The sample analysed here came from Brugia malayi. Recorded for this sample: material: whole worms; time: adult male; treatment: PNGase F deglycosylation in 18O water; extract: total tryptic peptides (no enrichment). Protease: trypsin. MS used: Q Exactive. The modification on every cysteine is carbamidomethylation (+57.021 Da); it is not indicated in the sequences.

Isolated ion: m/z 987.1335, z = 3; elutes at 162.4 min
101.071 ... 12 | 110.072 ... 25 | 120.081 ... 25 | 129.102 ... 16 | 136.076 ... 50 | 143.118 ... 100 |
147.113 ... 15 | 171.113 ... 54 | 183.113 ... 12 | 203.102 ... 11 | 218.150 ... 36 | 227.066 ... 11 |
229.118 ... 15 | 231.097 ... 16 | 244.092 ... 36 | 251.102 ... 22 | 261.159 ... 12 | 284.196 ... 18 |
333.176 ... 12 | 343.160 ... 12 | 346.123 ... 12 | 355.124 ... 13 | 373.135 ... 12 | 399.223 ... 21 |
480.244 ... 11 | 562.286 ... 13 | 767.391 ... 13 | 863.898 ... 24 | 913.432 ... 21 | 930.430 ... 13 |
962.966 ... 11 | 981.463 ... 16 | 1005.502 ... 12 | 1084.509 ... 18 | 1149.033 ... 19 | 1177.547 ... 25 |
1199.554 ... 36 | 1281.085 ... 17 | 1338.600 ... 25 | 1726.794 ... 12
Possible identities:
1) GILDYTEDQVVSTDFVGDTHSSIFDAK (confidence 99%)
PTMs: none; Formula: C130H195N31O48; Theoretical neutral mass: 2958.3771 Da; Mass error: +0.5 ppm; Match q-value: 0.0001; Protein match: Glyceraldehyde-3-phosphate dehydrogenase (Bm4971, A0A4E9FA01); Location: 277-303; Observed mass: 2958.379 Da
Ions assigned: a2 at 143.12 | b2 at 171.11 | imm Y at 136.08 | internal-DQ at 244.09 | y2 at 218.15 | y22(2+) at 1199.55 | y24(2+) at 1338.60 | y11 at 1177.55 | imm F at 120.08 | imm H at 110.07 | y16(2+) at 863.90 | b4 at 399.22 | y17(2+) at 913.43 | y21(2+) at 1149.03 | b3 at 284.20 | y20(2+) at 1084.51 | y23(2+) at 1281.09 | internal-TE at 231.10 | y1-H2O at 129.10 | precursor-NH3(3+) at 981.46 | internal-LD at 229.12 | y1 at 147.11 | y25(3+) at 930.43 | b5 at 562.29 | internal-EDQ-H2O at 355.12 | y7 at 767.39 | internal-TED at 346.12 | internal-DQV at 343.16 | y16 at 1726.79 | internal-EDQ at 373.14 | y9 at 1005.50 | y3 at 333.18 | imm Q at 101.07 | internal-IF at 261.16 | internal-TE-CO at 203.10 | y18(2+) at 962.97 | y4 at 480.24